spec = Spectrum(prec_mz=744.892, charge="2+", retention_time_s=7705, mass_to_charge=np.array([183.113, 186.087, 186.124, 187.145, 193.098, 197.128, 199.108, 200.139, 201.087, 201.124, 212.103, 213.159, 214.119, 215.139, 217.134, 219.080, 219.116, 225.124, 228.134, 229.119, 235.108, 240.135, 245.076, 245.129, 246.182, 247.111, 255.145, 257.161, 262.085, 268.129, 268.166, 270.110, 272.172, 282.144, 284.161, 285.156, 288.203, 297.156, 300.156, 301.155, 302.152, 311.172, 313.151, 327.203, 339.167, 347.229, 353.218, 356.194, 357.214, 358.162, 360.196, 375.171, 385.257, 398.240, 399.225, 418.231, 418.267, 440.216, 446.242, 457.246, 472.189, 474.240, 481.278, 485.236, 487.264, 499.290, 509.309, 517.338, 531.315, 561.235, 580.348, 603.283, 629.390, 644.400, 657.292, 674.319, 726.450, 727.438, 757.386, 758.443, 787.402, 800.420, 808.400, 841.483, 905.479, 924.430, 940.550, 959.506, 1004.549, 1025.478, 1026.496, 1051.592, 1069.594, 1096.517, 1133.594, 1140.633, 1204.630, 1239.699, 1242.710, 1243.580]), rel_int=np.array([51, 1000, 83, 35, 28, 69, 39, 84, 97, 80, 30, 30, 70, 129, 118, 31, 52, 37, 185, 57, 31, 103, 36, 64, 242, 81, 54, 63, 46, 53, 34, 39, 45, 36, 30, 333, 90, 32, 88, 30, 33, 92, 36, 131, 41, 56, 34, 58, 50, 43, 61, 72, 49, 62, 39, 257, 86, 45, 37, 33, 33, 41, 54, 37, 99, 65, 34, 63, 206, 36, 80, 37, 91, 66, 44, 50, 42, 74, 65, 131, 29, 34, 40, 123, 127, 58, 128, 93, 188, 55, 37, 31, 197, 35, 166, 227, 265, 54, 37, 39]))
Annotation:
246.18 y2 +VK
418.23 y4 +GD
531.32 y5 +I
644.40 y6 +I
758.44 y7 +N
905.48 y8 +M[Oxidation]
1004.55 y9 +V
1133.59 y10 +E
1204.63 y11 +A
186.09 b2 +AN
285.16 b3 +V
356.19 b4 +A
485.24 b5 +E
841.48 y8-CH4SO
940.55 y9-CH4SO
1069.59 y10-CH4SO
1140.63 y11-CH4SO
1239.70 y12-CH4SO
268.13 b3-NH3
339.17 b4-NH3
257.16 a3
282.14 int(VAE-H2O)
300.16 int(VAE)
375.17 int(M[Oxidation]NI)
398.24 int(NIIG)
399.23 int(VAEV)
474.24 int(VM[Oxidation]NI)
Candidate: ANVAEVM[Oxidation]NIIGDVK 99%
Elemental formula: C63H109N17O22S
Backbone bonds with an ion: 10 of 13
Protein: Ribose-phosphate pyrophosphokinase (prs, Q8KCQ2)
Taxon: Chlorobaculum tepidum

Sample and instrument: Source organism: Chlorobaculum tepidum TLS. The sample: material: whole cell lysate; time: 20 hours post incubation. Cleavage enzyme: trypsin. Method used for fragmentation: HCD.